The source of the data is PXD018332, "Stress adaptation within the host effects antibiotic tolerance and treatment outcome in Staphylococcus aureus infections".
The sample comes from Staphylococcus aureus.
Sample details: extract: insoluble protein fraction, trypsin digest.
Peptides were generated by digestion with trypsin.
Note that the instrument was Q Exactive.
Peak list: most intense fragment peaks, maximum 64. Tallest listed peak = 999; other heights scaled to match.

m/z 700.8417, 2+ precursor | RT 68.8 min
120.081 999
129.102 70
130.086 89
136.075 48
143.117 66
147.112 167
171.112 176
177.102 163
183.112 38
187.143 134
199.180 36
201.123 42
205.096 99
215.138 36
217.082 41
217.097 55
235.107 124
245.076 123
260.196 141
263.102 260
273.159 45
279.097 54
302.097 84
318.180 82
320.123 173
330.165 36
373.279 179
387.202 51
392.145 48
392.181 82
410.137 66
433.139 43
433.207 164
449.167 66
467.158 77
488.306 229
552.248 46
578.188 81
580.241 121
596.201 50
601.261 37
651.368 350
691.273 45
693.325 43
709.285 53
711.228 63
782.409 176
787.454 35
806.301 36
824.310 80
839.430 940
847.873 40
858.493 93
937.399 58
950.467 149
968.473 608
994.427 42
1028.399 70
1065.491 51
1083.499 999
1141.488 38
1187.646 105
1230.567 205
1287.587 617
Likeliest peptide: LGFDEGMYDLIK
Confidence: secure, 99%
Molecular formula: C64H97N13O20S
Theoretical neutral mass: 1399.6694 Da
Precursor mass error: -0.4 ppm
Share of listed intensity explained: 85%
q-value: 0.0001
Source protein: NAD-specific glutamate dehydrogenase (gluD, Q99VD0)
Species: Staphylococcus aureus
Observed mass: 1399.669 Da
Residues the ladder does not order: none
Interpreted peaks:
147.112: y1
260.196: y2
373.279: y3
488.306: y4
651.368: y5
782.409: y6
839.430: y7
968.473: y8
1083.499: y9
1230.567: y10
1287.587: y11
171.112: b2
318.180: b3
433.207: b4
1028.399: b9
1141.488: b10
129.102: y1-H2O
130.086: y1-NH3
950.467: y8-H2O
1065.491: y9-H2O
601.261: b6-H2O
143.117: a2
177.102: internal-GF-CO
205.096: internal-GF
217.082: internal-DE-CO
235.107: internal-FD-CO
245.076: internal-DE
263.102: internal-FD
279.097: internal-YD
302.097: internal-DEG
320.123: internal-GFD
392.145: internal-FDE
392.181: internal-YDL
410.137: internal-MYD
433.139: internal-DEGM
449.167: internal-GFDE
467.158: internal-GMYD
120.081: immonium F
136.075: immonium Y